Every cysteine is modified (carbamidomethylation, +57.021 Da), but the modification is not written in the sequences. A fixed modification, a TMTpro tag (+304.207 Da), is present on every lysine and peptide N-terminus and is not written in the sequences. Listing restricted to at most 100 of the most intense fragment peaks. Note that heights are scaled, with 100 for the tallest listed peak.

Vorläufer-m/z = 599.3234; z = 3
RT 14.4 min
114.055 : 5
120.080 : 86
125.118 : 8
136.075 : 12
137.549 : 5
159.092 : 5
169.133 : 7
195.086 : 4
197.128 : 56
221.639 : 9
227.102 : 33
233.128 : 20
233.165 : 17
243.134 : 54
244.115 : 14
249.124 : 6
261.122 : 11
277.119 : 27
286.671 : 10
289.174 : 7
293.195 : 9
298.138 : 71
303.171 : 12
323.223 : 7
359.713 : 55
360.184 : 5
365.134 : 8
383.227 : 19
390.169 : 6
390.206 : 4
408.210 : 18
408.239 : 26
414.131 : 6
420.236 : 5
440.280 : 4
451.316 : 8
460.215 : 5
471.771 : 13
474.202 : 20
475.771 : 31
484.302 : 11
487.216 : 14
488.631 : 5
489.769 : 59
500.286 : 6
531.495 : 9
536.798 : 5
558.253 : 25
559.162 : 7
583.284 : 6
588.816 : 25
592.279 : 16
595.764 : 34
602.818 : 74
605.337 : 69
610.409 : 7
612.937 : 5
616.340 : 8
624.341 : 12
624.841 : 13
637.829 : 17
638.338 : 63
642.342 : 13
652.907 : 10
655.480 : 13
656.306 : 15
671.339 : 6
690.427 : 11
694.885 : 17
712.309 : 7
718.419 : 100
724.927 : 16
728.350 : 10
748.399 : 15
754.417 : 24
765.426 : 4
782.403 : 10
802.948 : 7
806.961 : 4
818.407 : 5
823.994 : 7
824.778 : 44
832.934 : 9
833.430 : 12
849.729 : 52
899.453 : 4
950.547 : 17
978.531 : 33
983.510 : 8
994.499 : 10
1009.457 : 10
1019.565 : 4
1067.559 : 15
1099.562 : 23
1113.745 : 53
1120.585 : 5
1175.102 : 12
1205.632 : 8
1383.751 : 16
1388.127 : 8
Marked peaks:
| m/z | ion |
|---|---|
| 408.21 | y3+ +FEI |
| 360.18 | y9+++ |
| 605.34 | b2+ +YH |
| 303.17 | b2++ |
| 718.42 | b3+ +L |
| 359.71 | b3++ |
| 408.24 | b4++ +P |
| 978.53 | b5+ +Y |
| 489.77 | b5++ |
| 602.82 | b7++ +PE |
| 638.34 | b8++ +A |
| 694.89 | b9++ +I |
| 832.93 | b11++ +FE |
| 243.13 | y2-H2O+ |
| 390.21 | y3-H2O+ |
| 440.28 | a1+ |
| 690.43 | a3+ |
| 298.14 | int(PEA) |
| 487.22 | int(PYPE) |
| 558.25 | int(PYPEA) |
| 671.34 | int(PYPEAI) |
| 120.08 | imm(F) |
| 136.08 | imm(Y) |
| 833.43 | b11++ iso1 |
Candidate: YHLPYPEAIFEI
How sure: firm
Modified residues: only the fixed ones
Chemical formula: C82[13C]7H127N15[15N]2O22
Precursor error: -1.9 ppm
Intensity explained: 45%
Species: Homo sapiens
Specificity: one end was not made by the enzyme
Residues whose order the peaks leave open: Y1-H2, P6-E7, F10-E11

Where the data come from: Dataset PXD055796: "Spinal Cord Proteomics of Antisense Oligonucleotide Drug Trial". Source species: Homo sapiens. Recorded for this sample: run type: fraction series; material: spinal cord tissue; extract: high-pH reversed-phase peptide fraction; fraction: 87. Peptides were generated by digestion with trypsin. The spectra come from Orbitrap Astral, and fragmentation was by HCD.